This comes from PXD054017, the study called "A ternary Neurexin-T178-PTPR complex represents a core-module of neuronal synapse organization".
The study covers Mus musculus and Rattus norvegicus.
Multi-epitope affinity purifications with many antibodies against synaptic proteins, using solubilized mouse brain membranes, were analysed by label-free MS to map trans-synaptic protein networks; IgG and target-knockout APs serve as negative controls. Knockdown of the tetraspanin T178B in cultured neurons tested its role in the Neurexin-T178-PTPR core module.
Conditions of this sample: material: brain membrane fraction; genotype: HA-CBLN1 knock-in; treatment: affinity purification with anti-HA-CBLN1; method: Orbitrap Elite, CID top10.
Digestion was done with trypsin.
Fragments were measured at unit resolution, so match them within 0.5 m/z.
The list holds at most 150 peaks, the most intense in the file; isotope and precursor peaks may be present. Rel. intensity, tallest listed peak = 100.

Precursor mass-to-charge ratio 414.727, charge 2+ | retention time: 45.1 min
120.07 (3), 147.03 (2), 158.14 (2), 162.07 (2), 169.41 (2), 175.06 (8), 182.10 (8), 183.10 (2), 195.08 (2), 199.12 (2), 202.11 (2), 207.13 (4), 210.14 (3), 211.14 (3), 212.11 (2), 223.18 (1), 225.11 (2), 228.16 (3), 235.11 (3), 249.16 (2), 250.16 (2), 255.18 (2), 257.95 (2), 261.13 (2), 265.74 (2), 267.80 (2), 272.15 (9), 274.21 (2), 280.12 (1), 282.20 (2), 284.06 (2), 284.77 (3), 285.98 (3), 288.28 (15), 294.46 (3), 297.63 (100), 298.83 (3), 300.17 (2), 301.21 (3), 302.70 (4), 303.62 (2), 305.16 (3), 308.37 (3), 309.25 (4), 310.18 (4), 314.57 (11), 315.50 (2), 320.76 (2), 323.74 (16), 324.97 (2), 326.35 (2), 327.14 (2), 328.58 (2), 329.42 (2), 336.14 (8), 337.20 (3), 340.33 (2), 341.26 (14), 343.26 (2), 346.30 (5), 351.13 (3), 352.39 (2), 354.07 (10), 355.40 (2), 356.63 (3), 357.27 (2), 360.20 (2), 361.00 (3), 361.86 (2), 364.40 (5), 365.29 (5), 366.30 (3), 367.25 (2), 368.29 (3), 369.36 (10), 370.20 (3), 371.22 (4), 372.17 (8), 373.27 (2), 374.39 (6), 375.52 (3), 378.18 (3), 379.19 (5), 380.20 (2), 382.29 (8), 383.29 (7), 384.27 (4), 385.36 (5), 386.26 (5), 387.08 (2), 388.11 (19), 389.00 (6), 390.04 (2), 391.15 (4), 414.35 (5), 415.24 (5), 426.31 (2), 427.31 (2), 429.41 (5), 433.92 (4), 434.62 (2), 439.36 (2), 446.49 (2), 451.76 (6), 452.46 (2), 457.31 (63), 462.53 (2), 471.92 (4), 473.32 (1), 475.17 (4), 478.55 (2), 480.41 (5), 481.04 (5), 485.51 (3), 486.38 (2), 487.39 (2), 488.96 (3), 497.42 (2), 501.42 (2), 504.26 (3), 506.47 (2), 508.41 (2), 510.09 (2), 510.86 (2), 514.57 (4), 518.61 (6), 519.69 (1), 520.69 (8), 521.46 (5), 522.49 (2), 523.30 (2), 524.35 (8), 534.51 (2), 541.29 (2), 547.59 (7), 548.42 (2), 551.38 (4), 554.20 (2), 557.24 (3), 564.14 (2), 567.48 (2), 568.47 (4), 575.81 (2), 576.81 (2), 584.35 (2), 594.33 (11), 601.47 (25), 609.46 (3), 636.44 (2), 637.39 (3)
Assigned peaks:
mz,ion
175.06,y1 +R
272.15,y2 +P
457.31,y4 +GK
594.33,y5 +H
297.63,y5++
341.26,y6++ +S
235.11,b2 +FS
372.17,b3 +H
557.24,b5 +GK
354.07,b3-H2O
207.13,a2
373.27,b3 iso1
Top candidate: FSHGKPR [0.99]
Modifications: none; Share of listed intensity explained: 32%; Cleavages seen: 5 of 6; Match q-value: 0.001; Residues whose order the peaks leave open: G4-K5